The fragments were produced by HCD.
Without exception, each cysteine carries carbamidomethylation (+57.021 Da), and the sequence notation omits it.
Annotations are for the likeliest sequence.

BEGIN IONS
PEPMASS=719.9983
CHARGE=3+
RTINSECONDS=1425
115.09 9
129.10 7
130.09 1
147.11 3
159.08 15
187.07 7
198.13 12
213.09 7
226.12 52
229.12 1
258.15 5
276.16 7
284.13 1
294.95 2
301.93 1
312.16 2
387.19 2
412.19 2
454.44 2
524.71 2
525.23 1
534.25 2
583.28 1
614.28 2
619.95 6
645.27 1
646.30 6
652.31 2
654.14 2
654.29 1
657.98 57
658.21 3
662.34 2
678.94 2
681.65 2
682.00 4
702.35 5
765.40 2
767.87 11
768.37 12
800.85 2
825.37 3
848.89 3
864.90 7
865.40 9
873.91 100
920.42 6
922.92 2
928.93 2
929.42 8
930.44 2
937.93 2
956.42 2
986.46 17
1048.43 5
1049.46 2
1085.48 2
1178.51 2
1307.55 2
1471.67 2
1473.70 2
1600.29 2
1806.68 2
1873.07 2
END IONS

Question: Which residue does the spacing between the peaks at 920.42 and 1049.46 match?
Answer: It works out to 129.04, which fits glutamate (E) (residue mass 129.04).

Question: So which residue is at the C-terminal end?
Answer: That is lysine (K).

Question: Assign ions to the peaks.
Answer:
ion	m/z
y1 +K	147.11
y2 +E	276.16
y4 +EE	534.25
y5 +K	662.34
y7 +EE	920.42
y8 +E	1049.46
y8++	525.23
y9 +E	1178.51
y10 +E	1307.55
y10++	654.29
y12++ +VK	767.87
y13++ +D	825.37
y14++ +P	873.91
y15++ +Q	937.93
y16++ +P	986.46
y16+++	657.98
b2 +DA	187.07
b3 +P	284.13
b4 +Q	412.19
y1-H2O	129.10
y1-NH3	130.09
y2-H2O	258.15
y3-H2O	387.19
y10-H2O++	645.27
y14-H2O++	864.90
y14-NH3++	865.40
y15-H2O++	928.93
y15-NH3++	929.42
a2	159.08
internal PQ-CO	198.13
internal PD	213.09
internal PQ	226.12
internal PDV	312.16
y12++ isotope	768.37

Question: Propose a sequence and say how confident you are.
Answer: DAPQPDVKEEEEEKEEEK 0.99